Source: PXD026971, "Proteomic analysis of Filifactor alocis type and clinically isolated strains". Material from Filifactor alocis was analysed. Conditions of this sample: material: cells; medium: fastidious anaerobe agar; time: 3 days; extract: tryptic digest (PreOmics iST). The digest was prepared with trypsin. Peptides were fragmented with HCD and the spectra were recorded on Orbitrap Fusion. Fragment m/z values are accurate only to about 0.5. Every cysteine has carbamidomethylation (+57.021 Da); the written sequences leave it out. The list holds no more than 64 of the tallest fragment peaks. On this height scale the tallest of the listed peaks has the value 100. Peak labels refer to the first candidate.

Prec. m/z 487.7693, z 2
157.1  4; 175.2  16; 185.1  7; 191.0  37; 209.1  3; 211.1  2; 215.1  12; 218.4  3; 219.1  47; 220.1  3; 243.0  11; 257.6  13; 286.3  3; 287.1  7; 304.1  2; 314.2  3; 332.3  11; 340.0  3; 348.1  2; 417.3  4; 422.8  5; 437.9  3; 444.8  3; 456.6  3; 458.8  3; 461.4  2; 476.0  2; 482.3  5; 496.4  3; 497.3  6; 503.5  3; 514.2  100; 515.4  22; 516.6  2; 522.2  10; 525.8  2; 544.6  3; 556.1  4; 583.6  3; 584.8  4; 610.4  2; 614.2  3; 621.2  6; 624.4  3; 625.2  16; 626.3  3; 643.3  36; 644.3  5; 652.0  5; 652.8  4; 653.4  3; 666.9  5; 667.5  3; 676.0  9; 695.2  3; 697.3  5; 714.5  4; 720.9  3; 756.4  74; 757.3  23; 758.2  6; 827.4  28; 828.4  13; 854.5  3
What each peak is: {"175.2": "y1", "417.3": "y3", "514.2": "y4", "257.6": "y4 2+", "643.3": "y5", "756.4": "y6", "827.4": "y7", "219.1": "b2", "332.3": "b3", "157.1": "y1-H2O", "287.1": "y2-NH3", "497.3": "y4-NH3", "625.2": "y5-H2O", "314.2": "b3-H2O", "653.4": "b6-H2O", "191.0": "a2", "515.4": "y4 13C", "644.3": "y5 13C", "757.3": "y6 13C", "828.4": "y7 13C"}
Best hit: FALEPLER (confidence 0.99)
Monoisotopic mass: 973.5233 Da
Precursor error: +0.8 ppm
Explained intensity: 73%
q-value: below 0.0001
Organism: Filifactor alocis